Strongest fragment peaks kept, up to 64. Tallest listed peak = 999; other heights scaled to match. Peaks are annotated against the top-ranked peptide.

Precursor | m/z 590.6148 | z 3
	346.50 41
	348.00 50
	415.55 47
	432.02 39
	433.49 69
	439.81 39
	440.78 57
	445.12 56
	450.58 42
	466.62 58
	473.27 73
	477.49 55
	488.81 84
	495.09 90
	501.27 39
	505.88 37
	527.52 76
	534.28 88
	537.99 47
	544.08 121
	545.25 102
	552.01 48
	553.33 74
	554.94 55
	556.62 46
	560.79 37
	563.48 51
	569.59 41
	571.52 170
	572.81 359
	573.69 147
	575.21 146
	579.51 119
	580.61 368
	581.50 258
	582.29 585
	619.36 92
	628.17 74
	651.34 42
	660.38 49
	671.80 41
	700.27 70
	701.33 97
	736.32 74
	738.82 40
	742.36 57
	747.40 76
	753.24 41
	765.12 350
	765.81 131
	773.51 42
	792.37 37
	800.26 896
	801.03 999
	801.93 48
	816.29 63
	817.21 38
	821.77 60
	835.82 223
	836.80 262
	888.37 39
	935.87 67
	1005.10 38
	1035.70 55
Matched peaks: y16^2 at 800.26; y15^2 at 765.12; y17^2 at 835.82; b13^2 at 579.51; b8 at 701.33; y12-H2O^2 at 619.36; y16^3 at 534.28; y14^2 at 736.32; b9 at 816.29; y13^2 at 671.80; b9 iso1 at 817.21
Peptide candidates:
  VAAGESGEDLGGDQIHSK - 90%
Chemical formula: C72H116N22O30
Precursor error: -0.1 ppm
Intensity explained: 26%
Cleavages seen: 8 of 17
Species: Ceratopteris richardii

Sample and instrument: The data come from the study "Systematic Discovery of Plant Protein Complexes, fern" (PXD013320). This one is from Ceratopteris richardii. Sample conditions: run type: fraction series; material: frond extract; extract: native extract, size exclusion chromatography. The peptides come from proteins digested with trypsin. Analysis was carried out on Orbitrap Fusion. Fragment m/z values are accurate only to about 0.5.